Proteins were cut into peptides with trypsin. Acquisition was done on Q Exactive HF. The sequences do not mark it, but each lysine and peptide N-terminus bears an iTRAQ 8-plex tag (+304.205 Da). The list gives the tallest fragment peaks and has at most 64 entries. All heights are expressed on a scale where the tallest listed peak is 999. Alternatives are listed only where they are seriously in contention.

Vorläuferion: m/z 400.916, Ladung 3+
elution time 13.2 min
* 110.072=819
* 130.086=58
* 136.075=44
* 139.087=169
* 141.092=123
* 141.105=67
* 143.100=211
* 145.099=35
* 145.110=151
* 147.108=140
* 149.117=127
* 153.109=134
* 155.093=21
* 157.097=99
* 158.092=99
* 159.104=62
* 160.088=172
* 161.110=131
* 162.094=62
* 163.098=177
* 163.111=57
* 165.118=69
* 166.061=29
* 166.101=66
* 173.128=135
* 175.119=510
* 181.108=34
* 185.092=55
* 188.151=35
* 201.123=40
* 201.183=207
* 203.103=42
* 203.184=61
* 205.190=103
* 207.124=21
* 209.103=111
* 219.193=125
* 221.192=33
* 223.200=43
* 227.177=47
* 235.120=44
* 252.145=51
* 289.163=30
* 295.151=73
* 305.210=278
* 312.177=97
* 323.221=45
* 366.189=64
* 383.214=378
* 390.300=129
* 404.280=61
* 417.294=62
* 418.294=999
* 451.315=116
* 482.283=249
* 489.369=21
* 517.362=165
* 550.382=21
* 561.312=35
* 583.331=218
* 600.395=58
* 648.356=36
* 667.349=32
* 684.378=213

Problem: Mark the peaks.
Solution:
* 110.072 = immonium H
* 158.092 = y1-NH3
* 173.128 = int. VT-CO
* 175.119 = y1
* 181.108 = int. AH-CO
* 185.092 = int. TT-H2O
* 201.123 = int. VT
* 203.103 = int. TT
* 209.103 = int. AH
* 295.151 = y2-NH3
* 305.210 = whole tag
* 312.177 = y2
* 366.189 = y3-NH3
* 383.214 = y3
* 390.300 = a1
* 418.294 = b1
* 482.283 = y4
* 489.369 = a2
* 517.362 = b2
* 583.331 = y5
* 600.395 = b3-H2O
* 667.349 = y6-NH3
* 684.378 = y6

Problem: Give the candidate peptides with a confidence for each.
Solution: LVTTVAHR [almost certain, 99%]